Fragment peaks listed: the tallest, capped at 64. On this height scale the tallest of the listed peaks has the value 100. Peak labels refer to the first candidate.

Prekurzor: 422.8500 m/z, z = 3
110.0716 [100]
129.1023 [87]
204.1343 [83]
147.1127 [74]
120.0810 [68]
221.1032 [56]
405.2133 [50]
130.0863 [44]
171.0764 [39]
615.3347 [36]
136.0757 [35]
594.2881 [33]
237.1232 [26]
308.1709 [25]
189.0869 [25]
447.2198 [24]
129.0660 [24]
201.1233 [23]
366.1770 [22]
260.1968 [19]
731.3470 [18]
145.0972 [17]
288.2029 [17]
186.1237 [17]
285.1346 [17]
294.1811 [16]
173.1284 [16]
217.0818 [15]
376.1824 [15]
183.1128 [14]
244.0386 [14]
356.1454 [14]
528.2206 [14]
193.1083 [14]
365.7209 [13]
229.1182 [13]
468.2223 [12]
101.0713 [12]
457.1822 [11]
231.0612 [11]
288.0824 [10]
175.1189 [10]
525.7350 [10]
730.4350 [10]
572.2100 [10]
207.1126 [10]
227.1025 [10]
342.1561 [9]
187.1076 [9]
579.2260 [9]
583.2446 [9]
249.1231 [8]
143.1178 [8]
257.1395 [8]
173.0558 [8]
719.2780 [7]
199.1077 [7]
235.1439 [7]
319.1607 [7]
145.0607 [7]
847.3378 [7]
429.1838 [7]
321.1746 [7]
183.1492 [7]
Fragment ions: immonium H (110.0716) | y1-H2O (129.1023) | y2 (204.1343) | y1 (147.1127) | immonium F (120.0810) | y1-NH3 (130.0863) | y6 (594.2881) | a2 (189.0869) | y5 (447.2198) | internal-AG (129.0660) | y7++ (366.1770) | y7 (731.3470) | y2-H2O (186.1237) | internal-FH (285.1346) | b2 (217.0818) | y4 (376.1824) | y9++ (468.2223) | internal-AG-CO (101.0713) | internal-DGFH (457.1822) | internal-DD (231.0612) | internal-DDG (288.0824) | y10++ (525.7350) | internal-GFH (342.1561) | y2-NH3 (187.1076) | y11++ (583.2446) | internal-FH-CO (257.1395) | internal-DG (173.0558) | y3 (319.1607) | internal-DG-CO (145.0607)
Top hit: TDDGFHFAGDGK
How sure: 99%
Lower-ranked matches: none close
PTMs: none; Molecular formula: C55H75N15O20; Monoisotopic mass: 1265.5313 Da; Error: -2.5 ppm; Bonds covered: 10 of 11; Source protein: Integrin beta-2 (ITGB2, P05107); Measured neutral mass: 1265.528 Da; Order not shown by the fragments: G4-F5

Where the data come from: Material from Homo sapiens was analysed. Tandem mass spectra were obtained by HCD.